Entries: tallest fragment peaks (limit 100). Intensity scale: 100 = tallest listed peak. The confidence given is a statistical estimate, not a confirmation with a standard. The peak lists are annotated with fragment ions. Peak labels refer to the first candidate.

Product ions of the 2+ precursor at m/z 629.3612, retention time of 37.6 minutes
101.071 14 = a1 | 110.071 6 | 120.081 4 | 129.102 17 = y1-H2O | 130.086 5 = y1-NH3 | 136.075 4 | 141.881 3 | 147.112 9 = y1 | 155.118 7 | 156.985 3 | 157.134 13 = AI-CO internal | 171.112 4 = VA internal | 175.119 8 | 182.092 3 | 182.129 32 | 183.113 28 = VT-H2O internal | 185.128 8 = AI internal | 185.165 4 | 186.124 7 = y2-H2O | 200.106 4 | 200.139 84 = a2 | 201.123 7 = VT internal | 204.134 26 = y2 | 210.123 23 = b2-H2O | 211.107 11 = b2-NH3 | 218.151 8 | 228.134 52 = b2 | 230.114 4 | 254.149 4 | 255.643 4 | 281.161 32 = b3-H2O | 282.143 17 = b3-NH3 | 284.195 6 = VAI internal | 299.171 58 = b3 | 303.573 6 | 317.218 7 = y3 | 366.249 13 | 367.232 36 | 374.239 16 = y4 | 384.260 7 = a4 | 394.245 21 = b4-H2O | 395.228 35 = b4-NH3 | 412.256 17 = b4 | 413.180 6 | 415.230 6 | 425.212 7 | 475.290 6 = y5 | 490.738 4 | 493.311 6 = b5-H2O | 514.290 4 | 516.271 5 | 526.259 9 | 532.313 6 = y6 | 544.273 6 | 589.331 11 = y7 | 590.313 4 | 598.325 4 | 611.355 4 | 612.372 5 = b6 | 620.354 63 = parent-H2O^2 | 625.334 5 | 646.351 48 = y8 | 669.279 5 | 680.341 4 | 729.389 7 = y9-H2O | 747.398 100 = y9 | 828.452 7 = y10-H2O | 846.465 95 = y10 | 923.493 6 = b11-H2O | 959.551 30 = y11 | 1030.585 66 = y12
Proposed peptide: QVAIVTGGGTGIGK
ID confidence: 0.99
Modifications: none
Theoretical neutral mass: 1256.7089 Da
Mass error: -0.8 ppm
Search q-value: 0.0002
Protein match: Peroxisomal trans-2-enoyl-CoA reductase (PECR, A0AAA9TJG9)
Position in protein: 21-34
Termini: one end was not made by the enzyme

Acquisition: Sample organism: Bos taurus. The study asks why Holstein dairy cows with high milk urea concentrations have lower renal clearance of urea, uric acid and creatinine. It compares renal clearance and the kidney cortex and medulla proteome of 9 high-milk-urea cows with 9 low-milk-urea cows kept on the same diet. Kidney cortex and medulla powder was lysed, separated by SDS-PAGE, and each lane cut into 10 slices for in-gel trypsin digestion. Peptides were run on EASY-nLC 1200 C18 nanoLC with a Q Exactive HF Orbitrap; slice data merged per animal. Sample details: strain: German Holstein; material: kidney cortex and medulla; medium: total mixed ration, 15% crude protein. Proteins were subjected to digestion with trypsin. What were the spectra measured on? Q Exactive HF.